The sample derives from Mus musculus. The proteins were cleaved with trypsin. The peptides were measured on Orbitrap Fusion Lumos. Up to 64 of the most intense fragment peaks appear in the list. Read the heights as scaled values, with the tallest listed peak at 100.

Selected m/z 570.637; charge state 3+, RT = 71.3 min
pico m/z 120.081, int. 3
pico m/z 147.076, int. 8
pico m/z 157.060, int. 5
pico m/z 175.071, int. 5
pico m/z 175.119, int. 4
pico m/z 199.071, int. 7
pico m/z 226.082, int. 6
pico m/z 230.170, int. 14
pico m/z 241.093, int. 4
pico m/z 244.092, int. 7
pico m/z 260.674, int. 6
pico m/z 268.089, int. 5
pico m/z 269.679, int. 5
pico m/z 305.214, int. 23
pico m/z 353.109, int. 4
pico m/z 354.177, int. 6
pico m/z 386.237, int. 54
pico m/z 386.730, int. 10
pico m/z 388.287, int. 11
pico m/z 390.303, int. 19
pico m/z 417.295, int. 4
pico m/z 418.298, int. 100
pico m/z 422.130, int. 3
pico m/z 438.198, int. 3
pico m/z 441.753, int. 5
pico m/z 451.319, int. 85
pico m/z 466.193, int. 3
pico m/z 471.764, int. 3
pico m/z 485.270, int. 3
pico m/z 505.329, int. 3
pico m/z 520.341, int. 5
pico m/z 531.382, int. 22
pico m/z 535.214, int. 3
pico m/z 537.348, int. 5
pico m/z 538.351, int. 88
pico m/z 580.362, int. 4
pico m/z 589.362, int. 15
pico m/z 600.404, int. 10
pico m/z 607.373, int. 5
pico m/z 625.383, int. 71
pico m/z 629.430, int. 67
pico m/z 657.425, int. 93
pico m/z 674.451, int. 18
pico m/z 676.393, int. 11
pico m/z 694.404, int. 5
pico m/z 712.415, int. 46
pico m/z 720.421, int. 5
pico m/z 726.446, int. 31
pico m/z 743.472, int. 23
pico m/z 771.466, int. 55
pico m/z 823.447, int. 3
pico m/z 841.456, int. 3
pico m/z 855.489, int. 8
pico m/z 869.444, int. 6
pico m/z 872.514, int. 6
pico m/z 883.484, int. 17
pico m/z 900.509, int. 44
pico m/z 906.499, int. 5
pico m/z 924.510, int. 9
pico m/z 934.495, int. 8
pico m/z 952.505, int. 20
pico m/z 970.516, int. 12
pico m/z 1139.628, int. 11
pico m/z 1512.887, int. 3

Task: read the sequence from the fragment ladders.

The 3+ precursor at m/z 570.637 corresponds to a neutral mass of 1708.889 Da.

y ions in order from the C-terminus, measured from water plus a proton (19.018):
y1 451.319: +432.301 = K(+304.21)
y2 538.351: +87.032 = S
y3 625.383: +87.032 = S
y4 712.415: +87.032 = S
y5 841.456: +129.041 = E
What is left from the last y ion to MH+: 868.44 = unidentified residues

Take a proton (1.007) as the start and read the b series from the N-terminus:
b1 418.298: +417.291 = L/I with the terminal +304.21
b2 531.382: +113.084 = L/I
b 869.444: +338.062 = unidentified residues

These steps get as far as (tmtpro)-LL(338.062 Da)ESSSK(tmtpro), leaving the gaps open. Mass does not tell L from I, so L stands for either.

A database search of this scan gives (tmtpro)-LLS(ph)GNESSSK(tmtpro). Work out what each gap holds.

338.062: S(ph)GN, 338.063 by calculation
Peptide mass: 1708.889 Da (calculated).

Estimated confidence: confident
Marked peaks:
147.08,int. SS-CO
157.06,int. SS-H2O
175.07,int. SS
226.08,int. NE-H2O
244.09,int. NE
260.67,y2-H2O²⁺
269.68,y2²⁺
305.21,whole tag
390.30,a1
418.30,b1
451.32,y1
520.34,y2-H2O
531.38,b2
538.35,y2
600.40,b3-H3PO4
607.37,y3-H2O
625.38,y3
657.43,b4-H3PO4
694.40,y4-H2O
712.42,y4
771.47,b5-H3PO4
823.45,y5-H2O
841.46,y5
869.44,b5
900.51,b6-H3PO4